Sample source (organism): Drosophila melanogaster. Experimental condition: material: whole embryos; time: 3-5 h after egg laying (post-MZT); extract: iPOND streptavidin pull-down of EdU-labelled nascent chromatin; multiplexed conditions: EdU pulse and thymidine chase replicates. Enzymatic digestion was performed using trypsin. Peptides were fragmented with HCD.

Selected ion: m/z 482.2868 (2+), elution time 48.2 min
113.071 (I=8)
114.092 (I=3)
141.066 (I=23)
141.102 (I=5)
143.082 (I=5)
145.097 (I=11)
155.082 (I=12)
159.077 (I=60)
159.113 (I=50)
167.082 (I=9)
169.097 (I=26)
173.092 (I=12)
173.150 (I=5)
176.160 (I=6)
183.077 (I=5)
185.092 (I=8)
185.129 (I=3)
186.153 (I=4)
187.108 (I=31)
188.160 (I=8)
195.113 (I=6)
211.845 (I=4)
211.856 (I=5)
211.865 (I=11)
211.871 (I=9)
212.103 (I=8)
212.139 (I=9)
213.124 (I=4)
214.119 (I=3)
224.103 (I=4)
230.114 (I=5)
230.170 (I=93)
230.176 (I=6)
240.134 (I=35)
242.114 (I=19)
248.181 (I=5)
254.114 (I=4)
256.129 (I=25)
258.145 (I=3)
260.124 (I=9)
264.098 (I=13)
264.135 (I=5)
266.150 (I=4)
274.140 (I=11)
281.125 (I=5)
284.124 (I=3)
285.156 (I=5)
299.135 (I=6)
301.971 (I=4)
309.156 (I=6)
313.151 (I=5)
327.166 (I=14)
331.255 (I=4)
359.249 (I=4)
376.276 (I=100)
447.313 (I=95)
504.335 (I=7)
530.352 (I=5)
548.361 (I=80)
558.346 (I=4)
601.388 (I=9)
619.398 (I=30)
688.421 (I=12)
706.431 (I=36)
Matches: {"ASVSATAK[TMT6plex]": "99%"}
Modifications: a TMT 6/10/11-plex tag on K8
Precursor error: -0.9 ppm
Explained intensity: 78%
Backbone bonds with an ion: 6 of 7
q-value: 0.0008
Measured neutral mass: 962.559 Da
Residues whose order the peaks leave open: A1-S2
Interpreted peaks:
| m/z | ion |
|---|---|
| 376.276 | y1 |
| 447.313 | y2 |
| 548.361 | y3 |
| 619.398 | y4 |
| 706.431 | y5 |
| 159.077 | b2 |
| 258.145 | b3 |
| 359.249 | y1-NH3 |
| 530.352 | y3-H2O |
| 601.388 | y4-H2O |
| 688.421 | y5-H2O |
| 141.066 | b2-H2O |
| 240.134 | b3-H2O |
| 327.166 | b4-H2O |
| 145.097 | internal AT-CO |
| 155.082 | internal AT-H2O |
| 159.113 | internal SV-CO |
| 169.097 | internal SV-H2O |
| 173.092 | internal AT |
| 187.108 | internal SV |
| 242.114 | internal SAT-H2O |
| 256.129 | internal SVS-H2O |
| 260.124 | internal SAT |
| 274.140 | internal SVS |
| 230.170 | whole tag |